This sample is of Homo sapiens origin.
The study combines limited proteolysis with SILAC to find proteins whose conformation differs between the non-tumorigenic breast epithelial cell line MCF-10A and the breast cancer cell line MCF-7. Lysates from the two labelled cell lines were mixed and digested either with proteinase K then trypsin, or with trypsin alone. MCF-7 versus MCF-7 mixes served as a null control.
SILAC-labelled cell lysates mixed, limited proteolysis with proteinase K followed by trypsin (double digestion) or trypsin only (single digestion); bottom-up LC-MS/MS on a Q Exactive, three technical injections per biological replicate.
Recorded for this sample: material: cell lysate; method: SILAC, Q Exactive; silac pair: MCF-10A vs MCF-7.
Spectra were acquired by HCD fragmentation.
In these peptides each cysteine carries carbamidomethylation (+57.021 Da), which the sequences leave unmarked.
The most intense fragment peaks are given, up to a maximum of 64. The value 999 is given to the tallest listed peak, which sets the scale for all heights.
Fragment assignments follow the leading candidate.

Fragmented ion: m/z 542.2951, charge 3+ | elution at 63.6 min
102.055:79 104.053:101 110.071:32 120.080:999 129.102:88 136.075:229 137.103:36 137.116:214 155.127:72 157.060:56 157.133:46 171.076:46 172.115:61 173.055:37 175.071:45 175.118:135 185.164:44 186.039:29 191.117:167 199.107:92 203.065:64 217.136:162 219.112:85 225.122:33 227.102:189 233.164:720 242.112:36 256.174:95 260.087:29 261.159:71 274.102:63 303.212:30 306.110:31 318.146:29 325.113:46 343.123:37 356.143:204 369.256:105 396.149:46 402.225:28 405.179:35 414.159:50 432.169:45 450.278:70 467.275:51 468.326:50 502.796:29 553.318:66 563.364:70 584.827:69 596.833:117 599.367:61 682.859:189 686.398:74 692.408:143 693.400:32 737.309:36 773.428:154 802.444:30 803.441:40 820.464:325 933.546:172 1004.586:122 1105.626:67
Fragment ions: 175.12 [y1]; 303.21 [y2]; 450.28 [y3]; 563.36 [y4]; 692.41 [y5]; 820.46 [y6]; 933.55 [y7]; 467.28 [y7++]; 1004.59 [y8]; 502.80 [y8++]; 1105.63 [y9]; 553.32 [y9++]; 596.83 [y10++]; 682.86 [y12++]; 261.16 [b2]; 803.44 [y6-NH3]; 402.23 [y6-NH3++]; 233.16 [a2]; 173.06 [int(GN[Deamidated])]; 175.07 [int(N[Deamidated]S-CO)]; 203.07 [int(N[Deamidated]S)]; 260.09 [int(GN[Deamidated]S)]; 102.06 [Imm-E]; 120.08 [Imm-F]
Shortlist:
1) FIGN[Deamidated]STAIQELFKR (high)
PTMs: deamidation on N4 | Precursor error: +0.9 ppm | Matched intensity: 54% | Neutral mass: 1623.863 Da | Order not shown by the fragments: F1-I2, G3-N4